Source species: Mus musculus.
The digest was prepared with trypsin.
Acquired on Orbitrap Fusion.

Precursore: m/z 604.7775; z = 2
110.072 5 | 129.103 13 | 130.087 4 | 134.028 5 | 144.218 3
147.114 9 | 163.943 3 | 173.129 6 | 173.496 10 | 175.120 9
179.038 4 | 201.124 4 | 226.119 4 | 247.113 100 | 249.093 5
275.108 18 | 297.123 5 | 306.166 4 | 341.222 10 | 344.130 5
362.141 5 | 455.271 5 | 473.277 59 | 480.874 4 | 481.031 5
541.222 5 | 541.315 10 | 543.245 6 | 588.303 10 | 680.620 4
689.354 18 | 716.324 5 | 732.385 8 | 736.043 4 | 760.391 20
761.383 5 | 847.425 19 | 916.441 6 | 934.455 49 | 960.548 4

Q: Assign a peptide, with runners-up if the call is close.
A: C[Carboxymethyl]LSSATDPQTK
Certainty: secure

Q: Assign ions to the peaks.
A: 129.103 -> y1-H2O; 130.087 -> y1-NH3; 134.028 -> a1; 147.114 -> y1; 173.129 -> internal-LS-CO; 201.124 -> internal-LS; 226.119 -> internal-PQ; 247.113 -> a2; 275.108 -> b2; 344.130 -> b3-H2O; 362.141 -> b3; 473.277 -> y4; 588.303 -> y5; 689.354 -> y6; 760.391 -> y7; 847.425 -> y8; 916.441 -> y9-H2O; 934.455 -> y9

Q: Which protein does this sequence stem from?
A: Protein transport protein Sec31A (Sec31a, Q3UPL0), residues 1140 to 1150.

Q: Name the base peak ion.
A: m/z 247.113: a2, the first 2 residues (CL), charge 1+, minus CO.

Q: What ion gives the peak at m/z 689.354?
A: The identity of the m/z 689.354 peak is y6: the last 6 residues (TDPQTK), charge 1+.